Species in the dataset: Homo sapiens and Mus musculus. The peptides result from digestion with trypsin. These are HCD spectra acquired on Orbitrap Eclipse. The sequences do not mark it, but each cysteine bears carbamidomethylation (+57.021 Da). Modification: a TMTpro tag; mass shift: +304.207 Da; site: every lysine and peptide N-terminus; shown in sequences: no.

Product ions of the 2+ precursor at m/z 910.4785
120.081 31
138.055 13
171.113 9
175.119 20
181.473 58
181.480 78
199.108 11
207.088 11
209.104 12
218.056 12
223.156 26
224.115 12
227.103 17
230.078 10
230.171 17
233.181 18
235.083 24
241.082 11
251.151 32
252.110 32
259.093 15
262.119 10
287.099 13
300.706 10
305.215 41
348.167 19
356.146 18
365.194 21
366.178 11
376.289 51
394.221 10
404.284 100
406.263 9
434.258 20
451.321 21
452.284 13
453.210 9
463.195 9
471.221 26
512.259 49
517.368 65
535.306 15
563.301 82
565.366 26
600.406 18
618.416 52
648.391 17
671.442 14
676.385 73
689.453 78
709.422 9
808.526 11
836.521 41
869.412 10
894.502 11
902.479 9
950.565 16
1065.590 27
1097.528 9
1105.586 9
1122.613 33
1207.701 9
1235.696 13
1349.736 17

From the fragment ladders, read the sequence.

With a charge of 2+, the precursor at m/z 910.4785 amounts to 1818.942 Da as a neutral molecule.

b ladder, starting at 1.007 for a proton, read from the N-terminus:
b1 404.284: +403.277 = V with the terminal +304.21
b2 517.368: +113.084 = L/I
b3 618.416: +101.048 = T
b4 689.453: +71.037 = A
b5 836.521: +147.068 = F
b6 950.565: +114.044 = N
b7 1065.590: +115.025 = D
b8 1122.613: +57.023 = G
b9 1235.696: +113.083 = L/I
b10 1349.736: +114.040 = N
Remainder from the last b ion to MH+ minus water: 452.20 = residues not identified by this step

These singly charged ions give only part of the sequence: VLTAFNDGLN[452.20 Da]. L is written for L/I.

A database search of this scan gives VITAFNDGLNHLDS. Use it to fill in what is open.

The gap of 452.20 is HLDS, calculated 452.202.
The peptide's calculated mass is 1818.944 Da.

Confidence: firm, 99%
Marked peaks: 404.28: b1 | 689.45: b4 | 517.37: b2 | 618.42: b3 | 376.29: a1 | 836.52: b5 | 305.22: tag ion | 1122.61: b8 | 120.08: imm. F | 1065.59: b7 | 471.22: y4 | 365.19: internal LNH | 600.41: b3-H2O | 1349.74: b10 | 950.57: b6 | 671.44: b4-H2O | 1235.70: b9 | 287.10: internal NDG | 366.18: internal HLD | 808.53: a5 | 1105.59: b8-NH3 | 453.21: y4-H2O | 1207.70: a9